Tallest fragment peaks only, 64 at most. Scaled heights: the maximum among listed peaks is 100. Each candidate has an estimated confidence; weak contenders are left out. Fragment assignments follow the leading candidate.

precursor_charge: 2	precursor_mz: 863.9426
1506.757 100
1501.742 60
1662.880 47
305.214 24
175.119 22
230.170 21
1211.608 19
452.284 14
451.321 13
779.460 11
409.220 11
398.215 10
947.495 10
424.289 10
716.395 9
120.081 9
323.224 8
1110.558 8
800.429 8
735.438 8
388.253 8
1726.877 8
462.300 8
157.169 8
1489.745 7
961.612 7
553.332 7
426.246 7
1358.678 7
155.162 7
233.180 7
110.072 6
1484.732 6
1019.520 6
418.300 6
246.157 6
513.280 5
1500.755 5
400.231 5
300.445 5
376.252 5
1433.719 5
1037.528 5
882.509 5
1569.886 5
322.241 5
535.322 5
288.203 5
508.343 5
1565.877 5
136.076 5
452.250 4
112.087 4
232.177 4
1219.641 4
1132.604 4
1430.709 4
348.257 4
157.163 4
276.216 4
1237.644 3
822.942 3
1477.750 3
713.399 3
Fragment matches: 175.119 y1 +R, 246.157 y2 +A, 452.284 b1 +(tmtpro)-F, 553.332 b2 +T, 716.395 b3 +Y, 1037.528 b6 +FSS, 1237.644 b8 +LS, 426.246 y4-CH4SO, 513.280 y5-CH4SO, 713.399 y7-CH4SO, 800.429 y8-CH4SO, 947.495 y9-CH4SO, 1110.558 y10-CH4SO, 1211.608 y11-CH4SO, 535.322 b2-H2O, 1019.520 b6-H2O, 1132.604 b7-H2O, 1219.641 b8-H2O, 424.289 a1, 1726.877 prec, 112.087 R-NH3 immonium, 120.081 F immonium, 136.076 Y immonium, 305.214 intact tag
Rank 1: (tmtpro)-FTYFSSLSPM(ox)AR
Reliability: very high, 99%
Modifications: a TMTpro tag on the N-terminus and oxidation on M10 | Chemical formula: C73[13C]7H120N16[15N]2O22S | Theoretical neutral mass: 1725.8721 Da | Matched intensity: 31% | Bond coverage: 7 of 11 | From protein: Uncharacterized protein C1orf198 (C1orf198, Q9H425) | Location: 30-41 | Organism: Homo sapiens | Measured neutral mass: 1725.871 Da | Residues whose order the peaks leave open: F4-S6, L7-S8, P9-M10

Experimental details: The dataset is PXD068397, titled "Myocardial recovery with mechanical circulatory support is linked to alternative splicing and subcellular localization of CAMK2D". The sample under study is from Homo sapiens. Digested with trypsin. Which instrument? Q Exactive HF-X. Note that fragments of known charge are reported as if singly charged.